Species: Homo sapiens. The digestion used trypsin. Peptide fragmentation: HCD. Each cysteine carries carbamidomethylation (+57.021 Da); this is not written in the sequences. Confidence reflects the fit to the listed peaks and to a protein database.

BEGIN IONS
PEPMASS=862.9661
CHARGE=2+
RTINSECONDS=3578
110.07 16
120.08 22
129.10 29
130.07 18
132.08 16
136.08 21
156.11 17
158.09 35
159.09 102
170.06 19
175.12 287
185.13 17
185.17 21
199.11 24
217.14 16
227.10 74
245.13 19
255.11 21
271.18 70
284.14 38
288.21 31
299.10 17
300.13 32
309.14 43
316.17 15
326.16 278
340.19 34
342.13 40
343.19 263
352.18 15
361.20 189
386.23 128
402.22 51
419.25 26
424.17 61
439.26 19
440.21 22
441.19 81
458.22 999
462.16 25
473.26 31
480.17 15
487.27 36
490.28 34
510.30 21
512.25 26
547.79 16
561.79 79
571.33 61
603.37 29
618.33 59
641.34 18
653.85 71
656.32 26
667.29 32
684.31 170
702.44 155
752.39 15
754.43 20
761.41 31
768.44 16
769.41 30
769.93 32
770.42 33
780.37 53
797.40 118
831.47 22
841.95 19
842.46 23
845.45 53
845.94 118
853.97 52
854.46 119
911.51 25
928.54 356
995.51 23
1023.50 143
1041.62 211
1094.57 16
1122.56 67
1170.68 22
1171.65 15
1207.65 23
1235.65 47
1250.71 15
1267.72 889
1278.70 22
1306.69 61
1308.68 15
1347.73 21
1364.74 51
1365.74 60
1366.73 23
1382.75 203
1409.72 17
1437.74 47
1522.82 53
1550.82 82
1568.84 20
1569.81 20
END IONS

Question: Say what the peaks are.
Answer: y1 +R at 175.12 | y2 +L at 288.21 | y3 +M at 419.25 | y4 +A at 490.28 | y5 +L at 603.37 | y6 +V at 702.44 | y8 +PE at 928.54 | y9 +L at 1041.62 | y11 +PE at 1267.72 | y12 +D at 1382.75 | y13²⁺ +R at 769.93 | b2 +WR at 343.19 | b3 +D at 458.22 | b5 +PE at 684.31 | b6 +L at 797.40 | b8 +PE at 1023.50 | b8²⁺ at 512.25 | b9 +V at 1122.56 | b9²⁺ at 561.79 | b10 +L at 1235.65 | b10²⁺ at 618.33 | b11 +A at 1306.69 | b11²⁺ at 653.85 | b12 +M at 1437.74 | b13 +L at 1550.82 | y1-NH3 at 158.09 | y2-NH3 at 271.18 | y3-NH3 at 402.22 | y4-NH3 at 473.26 | y8-NH3 at 911.51 | y12-H2O at 1364.74 | y13-NH3²⁺ at 761.41 | b2-NH3 at 326.16 | b3-H2O at 440.21 | b3-NH3 at 441.19 | b5-NH3 at 667.29 | b6-NH3 at 780.37 | a5 at 656.32 | a6 at 769.41 | a8 at 995.51 | a9 at 1094.57 | a10 at 1207.65 | a11 at 1278.70 | a13 at 1522.82 | precursor-H2O²⁺ at 853.97 | precursor-NH3²⁺ at 854.46 | LA internal at 185.13 | PE-CO internal at 199.11 | ML-CO internal at 217.14 | PE internal at 227.10 | ML internal at 245.13 | LAM internal at 316.17 | PEL internal at 340.19 | DPE internal at 342.13 | LPEV internal at 439.26 | PEVLAM internal at 641.34 | imm(W) at 159.09 | y12-H2O 13C at 1365.74

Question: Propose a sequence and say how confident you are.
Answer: WRDPELPEVLAMLR
Match confidence: confident, 99%
Could also be: nothing close

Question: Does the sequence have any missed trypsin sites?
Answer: 1 altogether: after R2.

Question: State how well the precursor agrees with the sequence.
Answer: Calculated m/z: 862.9613; error: +5.6 ppm.

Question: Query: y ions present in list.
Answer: y1, y2, y3, y4, y5, y6, y8, y9, y11, y12 and y13.

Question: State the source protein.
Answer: Splicing regulator ARVCF (ARVCF, O00192), residues 355 to 368.